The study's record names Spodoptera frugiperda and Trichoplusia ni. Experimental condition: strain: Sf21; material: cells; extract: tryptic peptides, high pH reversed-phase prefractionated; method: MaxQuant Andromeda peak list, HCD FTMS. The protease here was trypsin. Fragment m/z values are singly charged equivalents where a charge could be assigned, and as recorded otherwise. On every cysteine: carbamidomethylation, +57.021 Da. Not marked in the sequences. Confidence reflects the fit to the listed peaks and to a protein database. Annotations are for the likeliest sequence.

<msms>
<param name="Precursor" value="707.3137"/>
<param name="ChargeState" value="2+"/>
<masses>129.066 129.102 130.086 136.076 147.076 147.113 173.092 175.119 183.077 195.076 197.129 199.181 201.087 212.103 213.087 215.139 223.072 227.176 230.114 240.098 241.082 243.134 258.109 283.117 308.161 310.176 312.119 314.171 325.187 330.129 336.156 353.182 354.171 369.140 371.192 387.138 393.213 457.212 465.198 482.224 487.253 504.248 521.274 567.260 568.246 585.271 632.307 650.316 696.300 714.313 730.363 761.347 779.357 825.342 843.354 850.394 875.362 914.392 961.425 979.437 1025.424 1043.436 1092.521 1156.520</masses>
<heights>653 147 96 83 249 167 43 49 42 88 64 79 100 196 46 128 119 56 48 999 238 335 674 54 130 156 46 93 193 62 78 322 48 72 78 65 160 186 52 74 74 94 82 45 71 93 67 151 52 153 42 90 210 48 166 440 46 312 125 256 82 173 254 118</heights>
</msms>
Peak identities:
ion	m/z
b2-H2O	240.098
b2	258.109
y7-CH4SO	850.394
LE internal	243.134
b3-H2O	353.182
y7	914.392
y8-CH4SO	979.437
y9-CH4SO	1092.521
b2-NH3	241.082
y6-CH4SO	779.357
y3	457.212
y8	1043.436
y1	147.113
y6	843.354
y3-CH4SO	393.213
y2	310.176
y5	714.313
y5-CH4SO	650.316
y1-H2O	129.102
LE-CO internal	215.139
y9	1156.520
EA internal	201.087
y1-NH3	130.086
y4	585.271
LEA internal	314.171
imm. Y	136.076
y4-CH4SO	521.274
y8-H2O	1025.424
b3	371.192
b4-H2O	482.224
y4-NH3	568.246
EAE internal	330.129
y5-H2O	696.300
y6-H2O	825.342
a2	230.114
EAE-H2O internal	312.119
y4-H2O	567.260
EA-CO internal	173.092
EA-H2O internal	183.077
ID: EQLEAEEQM(+15.99)YK - firm, 99%
PTMs: oxidation on M9; Calculated mass: 1412.6130 Da; Share of listed intensity explained: 71%; Bond coverage: 9 of 10; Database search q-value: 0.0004; Order taken from the database: E1-Q2